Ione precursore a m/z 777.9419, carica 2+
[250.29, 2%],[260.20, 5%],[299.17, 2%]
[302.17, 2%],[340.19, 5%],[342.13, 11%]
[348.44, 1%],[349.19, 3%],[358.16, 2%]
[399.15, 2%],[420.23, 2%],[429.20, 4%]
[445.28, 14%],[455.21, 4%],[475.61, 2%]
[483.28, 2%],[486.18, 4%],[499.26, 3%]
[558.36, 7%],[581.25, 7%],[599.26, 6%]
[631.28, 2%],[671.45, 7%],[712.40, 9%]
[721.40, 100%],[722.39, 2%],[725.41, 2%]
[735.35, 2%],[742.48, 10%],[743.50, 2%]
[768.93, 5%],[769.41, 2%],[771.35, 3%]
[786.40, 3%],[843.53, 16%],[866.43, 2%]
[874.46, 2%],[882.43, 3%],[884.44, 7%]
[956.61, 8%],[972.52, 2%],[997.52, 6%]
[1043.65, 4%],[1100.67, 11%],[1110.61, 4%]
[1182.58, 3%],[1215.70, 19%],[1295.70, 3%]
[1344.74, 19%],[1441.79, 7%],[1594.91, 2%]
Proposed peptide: IPEDGSLTALLGQIK (confidence 99%)
Modifications: none
Precursor mass error: +1.8 ppm
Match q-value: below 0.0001
Measured neutral mass: 1553.869 Da
Order not fixed by the main ion series: G12-Q13, I14-K15
Peak assignments: y14 2+ = 721.40, y12 = 1215.70, y13 = 1344.74, y8 = 843.53, y4 = 445.28, y11 = 1100.67, PED internal = 342.13, y7 = 742.48, y14-H2O 2+ = 712.40, y9 = 956.61, y14 = 1441.79, y6 = 671.45, y5 = 558.36, b9 = 884.44, b6-H2O = 581.25, b10 = 997.52, b6 = 599.26, precursor-H2O 2+ = 768.93, b3 = 340.19, y2 = 260.20, y10 = 1043.65, PEDGS internal = 486.18, b4 = 455.21, b11 = 1110.61, b13 = 1295.70, b9-H2O = 866.43, PEDG internal = 399.15, LGQ internal = 299.17

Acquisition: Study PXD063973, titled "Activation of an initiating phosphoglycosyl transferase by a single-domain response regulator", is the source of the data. In terms of species, the sample is from Myxococcus xanthus DK 1622. Sample details: strain: DK1622 background; material: cells. Proteolysis: trypsin. Acquired on Orbitrap Exploris 480 with HCD.